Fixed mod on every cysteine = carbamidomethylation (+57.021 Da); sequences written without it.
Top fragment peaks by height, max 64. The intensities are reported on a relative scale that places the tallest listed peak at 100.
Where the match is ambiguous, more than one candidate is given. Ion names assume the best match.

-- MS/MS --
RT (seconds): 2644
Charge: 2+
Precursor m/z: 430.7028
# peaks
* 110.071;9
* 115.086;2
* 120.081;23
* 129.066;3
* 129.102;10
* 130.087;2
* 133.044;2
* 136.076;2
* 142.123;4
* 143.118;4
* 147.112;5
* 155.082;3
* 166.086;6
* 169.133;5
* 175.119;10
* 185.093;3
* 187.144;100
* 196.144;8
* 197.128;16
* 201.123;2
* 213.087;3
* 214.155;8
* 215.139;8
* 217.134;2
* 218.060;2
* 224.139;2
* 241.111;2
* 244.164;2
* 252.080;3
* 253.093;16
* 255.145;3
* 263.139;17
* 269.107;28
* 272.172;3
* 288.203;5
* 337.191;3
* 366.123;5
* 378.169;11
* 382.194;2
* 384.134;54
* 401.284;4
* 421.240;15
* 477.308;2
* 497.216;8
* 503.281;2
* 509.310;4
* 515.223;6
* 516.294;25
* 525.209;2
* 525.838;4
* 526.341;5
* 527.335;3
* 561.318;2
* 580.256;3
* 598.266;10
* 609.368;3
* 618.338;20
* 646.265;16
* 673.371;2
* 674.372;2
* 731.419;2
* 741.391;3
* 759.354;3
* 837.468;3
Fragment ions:
110.071  immonium H
120.081  immonium F
166.086  y1
185.093  internal-DP-CO
187.144  a2
197.128  b2-H2O
213.087  internal-DP
215.139  b2
241.111  internal-MH-CO
253.093  internal-HD
263.139  y2
269.107  internal-MH
378.169  y3
382.194  internal-IMH
384.134  internal-MHD
497.216  y4-H2O
515.223  y4
580.256  b5-H2O
598.266  b5
646.265  y5
759.354  y6
Rank 1: TIMHDPF
Certainty: 99%
Modifications: none; Molecular formula: C39H57N9O11S; Calculated monoisotopic mass: 859.3898 Da; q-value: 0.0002; Order not shown by the fragments: none

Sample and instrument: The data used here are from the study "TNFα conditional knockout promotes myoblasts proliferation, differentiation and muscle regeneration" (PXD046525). Sample species: Mus musculus. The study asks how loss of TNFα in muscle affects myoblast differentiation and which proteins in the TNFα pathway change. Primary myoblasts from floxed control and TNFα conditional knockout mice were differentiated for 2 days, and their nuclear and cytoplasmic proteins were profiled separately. Sample details: material: primary myoblasts; genotype: floxed control (Tnf flox); time: 2 days differentiation; extract: cytoplasmic protein fraction. The proteins had been digested by trypsin. Which instrument and fragmentation? Orbitrap Exploris 480 and HCD.